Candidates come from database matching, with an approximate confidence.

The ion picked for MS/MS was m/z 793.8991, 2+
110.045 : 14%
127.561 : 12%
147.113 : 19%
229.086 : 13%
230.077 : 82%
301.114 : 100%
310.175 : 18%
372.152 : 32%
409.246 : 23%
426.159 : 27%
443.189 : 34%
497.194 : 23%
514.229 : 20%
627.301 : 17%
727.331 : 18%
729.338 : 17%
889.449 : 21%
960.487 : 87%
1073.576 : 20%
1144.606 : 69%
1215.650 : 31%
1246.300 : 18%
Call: DNAAAALASGQHAVYK (confidence 99%)
Molecular formula: C68H107N21O23
Calculated monoisotopic mass: 1585.7849 Da
Matched intensity: 87%
Backbone bonds with an ion: 10 of 15
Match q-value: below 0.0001
Protein: enoyl-CoA hydratase (TRIADDRAFT_58079, B3S2M5)
Neutral mass: 1585.784 Da
Stretches of unproven order: D1-N2, S9-A13
Fragment matches:
110.045 : 14% (unassigned)
127.561 : 12% (unassigned)
147.113 : 19% (y1)
229.086 : 13% (unassigned)
230.077 : 82% (b2)
301.114 : 100% (b3)
310.175 : 18% (y2)
372.152 : 32% (b4)
409.246 : 23% (y3)
426.159 : 27% (b5-NH3)
443.189 : 34% (b5)
497.194 : 23% (b6-NH3)
514.229 : 20% (b6)
627.301 : 17% (b7)
727.331 : 18% (unassigned)
729.338 : 17% (unassigned)
889.449 : 21% (y8)
960.487 : 87% (y9)
1073.576 : 20% (y10)
1144.606 : 69% (y11)
1215.650 : 31% (y12)
1246.300 : 18% (unassigned)

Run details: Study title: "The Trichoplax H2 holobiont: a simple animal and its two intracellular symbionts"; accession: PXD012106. In terms of species, the sample is from Trichoplax sp. H2. Sample details: material: whole animals. Digestion: trypsin. The instrument was Q Exactive, and the fragmentation method was HCD.